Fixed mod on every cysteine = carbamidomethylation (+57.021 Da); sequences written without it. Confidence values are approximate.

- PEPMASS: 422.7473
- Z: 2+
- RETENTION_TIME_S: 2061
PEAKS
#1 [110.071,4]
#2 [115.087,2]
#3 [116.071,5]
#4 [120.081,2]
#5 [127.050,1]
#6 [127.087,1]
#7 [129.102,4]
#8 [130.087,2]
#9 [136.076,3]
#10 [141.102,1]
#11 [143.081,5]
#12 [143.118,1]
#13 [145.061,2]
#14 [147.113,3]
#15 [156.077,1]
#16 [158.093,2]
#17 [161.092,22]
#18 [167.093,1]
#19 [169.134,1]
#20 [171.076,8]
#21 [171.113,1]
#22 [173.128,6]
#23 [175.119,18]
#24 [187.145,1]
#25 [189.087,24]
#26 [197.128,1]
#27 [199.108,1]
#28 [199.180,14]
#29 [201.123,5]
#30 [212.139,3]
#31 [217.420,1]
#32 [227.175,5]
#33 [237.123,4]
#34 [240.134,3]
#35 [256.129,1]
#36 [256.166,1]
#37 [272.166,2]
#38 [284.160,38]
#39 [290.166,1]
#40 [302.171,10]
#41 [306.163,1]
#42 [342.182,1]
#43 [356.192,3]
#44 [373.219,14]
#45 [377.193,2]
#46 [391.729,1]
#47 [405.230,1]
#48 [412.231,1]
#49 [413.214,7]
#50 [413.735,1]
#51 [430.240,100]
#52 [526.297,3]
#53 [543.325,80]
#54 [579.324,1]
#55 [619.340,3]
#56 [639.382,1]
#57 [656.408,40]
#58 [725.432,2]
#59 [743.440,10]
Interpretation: TSLLGPTR, probability 99%
Formula: C36H65N11O12 | Share of listed intensity explained: 86% | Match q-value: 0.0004 | Protein: WD40 repeat stress protein/actin interacting protein (A0A0F7SWD4) | Protein's organism: Phaffia rhodozyma | Precursor neutral mass: 843.480 Da | Order not fixed by the main ion series: P6-T7
Explained peaks: 143.118 = int(LG-CO), 158.093 = y1-NH3, 161.092 = a2, 171.076 = b2-H2O, 171.113 = int(LG), 173.128 = int(SL-CO), 175.119 = y1, 189.087 = b2, 199.108 = int(PT), 199.180 = int(LL-CO), 201.123 = int(SL), 227.175 = int(LL), 256.129 = int(GPT), 272.166 = y5^2, 284.160 = b3-H2O, 302.171 = b3, 356.192 = y3-NH3, 373.219 = y3, 412.231 = y4-H2O, 413.214 = y4-NH3, 430.240 = y4, 526.297 = y5-NH3, 543.325 = y5, 639.382 = y6-NH3, 656.408 = y6, 725.432 = y7-H2O, 743.440 = y7

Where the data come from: The sample derives from Phaffia rhodozyma. Conditions of this sample: strain: CBS 6938; genotype: wild type; material: cells; time: 12 h culture; extract: K-ε-GG ubiquitin remnant peptide enrichment. The digestion used trypsin. The instrument in this experiment was Q Exactive HF-X; ions were fragmented by HCD.